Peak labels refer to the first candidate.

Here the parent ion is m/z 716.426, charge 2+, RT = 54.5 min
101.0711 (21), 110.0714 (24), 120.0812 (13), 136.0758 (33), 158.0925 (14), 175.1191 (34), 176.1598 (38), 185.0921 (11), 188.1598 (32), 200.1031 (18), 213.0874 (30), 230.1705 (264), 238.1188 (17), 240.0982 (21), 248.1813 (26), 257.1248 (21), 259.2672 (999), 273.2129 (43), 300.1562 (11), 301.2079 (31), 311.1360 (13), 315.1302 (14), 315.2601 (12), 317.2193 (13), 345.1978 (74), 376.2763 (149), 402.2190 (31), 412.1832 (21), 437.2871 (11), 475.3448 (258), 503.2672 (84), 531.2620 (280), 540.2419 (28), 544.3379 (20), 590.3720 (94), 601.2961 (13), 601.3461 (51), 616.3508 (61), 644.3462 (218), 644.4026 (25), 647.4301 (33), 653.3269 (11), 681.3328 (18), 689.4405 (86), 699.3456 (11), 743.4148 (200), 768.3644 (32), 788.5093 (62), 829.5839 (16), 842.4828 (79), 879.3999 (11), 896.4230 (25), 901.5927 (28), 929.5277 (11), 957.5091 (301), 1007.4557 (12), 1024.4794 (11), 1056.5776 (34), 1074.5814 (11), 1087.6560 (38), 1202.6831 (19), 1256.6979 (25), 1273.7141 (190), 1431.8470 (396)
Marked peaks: 376.2763 y1 +K(+229.16); 475.3448 y2 +V; 590.3720 y3 +D; 689.4405 y4 +V; 788.5093 y5 +V; 901.5927 y6 +I; 1087.6560 y8 +GE; 544.3379 y8++; 345.1978 b1 +(+229.16)-D; 402.2190 b2 +G; 531.2620 b3 +E; 644.3462 b4 +I; 743.4148 b5 +V; 842.4828 b6 +V; 957.5091 b7 +D; 1056.5776 b8 +V; 503.2672 a3; 616.3508 a4; 1431.8470 p; 300.1562 int(GEI); 230.1705 intact tag
Best hit: (+229.16)-DGEIVVDVK(+229.16) (prob. 0.99)
Modified residues: a TMT 6/10/11-plex tag on the N-terminus and a TMT 6/10/11-plex tag on K9
Chemical formula: C58[13C]8H112N12[15N]2O20
Intensity explained: 57%
Bond coverage: 8 of 8
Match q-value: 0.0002
Species: Bacillus subtilis
Neutral mass: 1430.837 Da
Residues whose order the peaks leave open: none

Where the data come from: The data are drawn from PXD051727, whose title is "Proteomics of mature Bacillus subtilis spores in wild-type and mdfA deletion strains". Sampled organism(s): Bacillus subtilis PY79. Sample conditions: strain: PY79; material: mature spores; extract: high pH reversed-phase peptide fraction; fraction: 2. Proteins were cut into peptides with trypsin. The mass spectrometer was Orbitrap Fusion.